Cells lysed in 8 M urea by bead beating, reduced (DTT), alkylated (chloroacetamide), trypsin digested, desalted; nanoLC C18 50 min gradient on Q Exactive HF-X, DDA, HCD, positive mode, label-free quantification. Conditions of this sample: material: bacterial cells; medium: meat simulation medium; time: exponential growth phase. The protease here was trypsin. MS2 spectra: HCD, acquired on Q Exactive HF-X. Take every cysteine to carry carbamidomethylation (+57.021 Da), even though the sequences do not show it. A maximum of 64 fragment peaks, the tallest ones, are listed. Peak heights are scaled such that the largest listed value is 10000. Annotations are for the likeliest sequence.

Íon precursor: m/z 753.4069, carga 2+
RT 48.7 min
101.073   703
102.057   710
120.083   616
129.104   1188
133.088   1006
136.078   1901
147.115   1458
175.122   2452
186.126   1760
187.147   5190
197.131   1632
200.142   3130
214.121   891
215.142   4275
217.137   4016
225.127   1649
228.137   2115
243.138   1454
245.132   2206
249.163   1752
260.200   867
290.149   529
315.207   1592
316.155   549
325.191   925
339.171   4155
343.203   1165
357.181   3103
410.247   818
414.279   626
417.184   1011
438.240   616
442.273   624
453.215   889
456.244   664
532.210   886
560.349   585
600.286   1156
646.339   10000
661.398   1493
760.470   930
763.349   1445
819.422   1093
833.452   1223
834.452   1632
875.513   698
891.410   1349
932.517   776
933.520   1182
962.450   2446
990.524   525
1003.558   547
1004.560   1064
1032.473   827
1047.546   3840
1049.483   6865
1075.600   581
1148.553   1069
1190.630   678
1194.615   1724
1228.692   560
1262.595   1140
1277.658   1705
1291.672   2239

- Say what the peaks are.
  y1 (147.115) | y2 (260.200) | y5 (560.349) | y6 (661.398) | y7 (760.470) | y9 (990.524) | y10 (1047.546) | y11 (1194.615) | y12 (1291.672) | y12^2 (646.339) | b2 (215.142) | y1-H2O (129.104) | y4-NH3 (442.273) | b2-H2O (197.131) | a2 (187.147) | DVT internal (316.155) | PFGD internal (417.184) | PFGDD internal (532.210) | immonium Q (101.073) | immonium F (120.083)

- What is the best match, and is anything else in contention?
  - TIPFGDDVTTAQIK - almost certain, 99%
Probably mixed in: ELNVSAQYFYDR (2+), giving y1 (175.122) | b2 (243.138) | y2 (290.149) | b3 (357.181) | y3 (453.215) | y4 (600.286) | y5 (763.349) | y6 (891.410) | y7 (962.450) | y8 (1049.483) | y9 (1148.553) | y10 (1262.595)